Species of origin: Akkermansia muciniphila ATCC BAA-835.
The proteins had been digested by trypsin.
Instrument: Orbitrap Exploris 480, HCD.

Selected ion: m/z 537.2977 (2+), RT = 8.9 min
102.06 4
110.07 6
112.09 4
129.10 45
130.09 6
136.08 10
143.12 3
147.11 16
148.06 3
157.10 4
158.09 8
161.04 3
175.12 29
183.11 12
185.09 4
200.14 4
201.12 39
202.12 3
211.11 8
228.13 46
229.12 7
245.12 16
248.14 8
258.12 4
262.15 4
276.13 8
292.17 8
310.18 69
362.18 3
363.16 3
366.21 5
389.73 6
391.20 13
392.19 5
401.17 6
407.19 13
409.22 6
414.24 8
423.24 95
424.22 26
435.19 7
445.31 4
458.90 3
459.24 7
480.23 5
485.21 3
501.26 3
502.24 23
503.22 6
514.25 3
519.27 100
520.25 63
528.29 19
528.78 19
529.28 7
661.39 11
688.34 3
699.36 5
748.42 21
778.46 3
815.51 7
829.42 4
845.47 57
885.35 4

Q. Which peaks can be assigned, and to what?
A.
147.11: y1 +K
445.31: y4 +IGK
661.39: y6 +SE
748.42: y7 +S
845.47: y8 +P
423.24: y8^2
229.12: b2 +EV
129.10: y1-H2O
130.09: y1-NH3
414.24: y8-H2O^2
211.11: b2-H2O
102.06: a1
201.12: a2
528.29: precursor-H2O^2
528.78: precursor-NH3^2
401.17: int(PSSE)
514.25: int(PSSEI)

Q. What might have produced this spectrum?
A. {"EVPSSEIGKK": 0.99}

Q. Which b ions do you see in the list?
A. b2.

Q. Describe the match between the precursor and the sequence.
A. The deviation from the calculated m/z of 537.2955 is +4.1 ppm.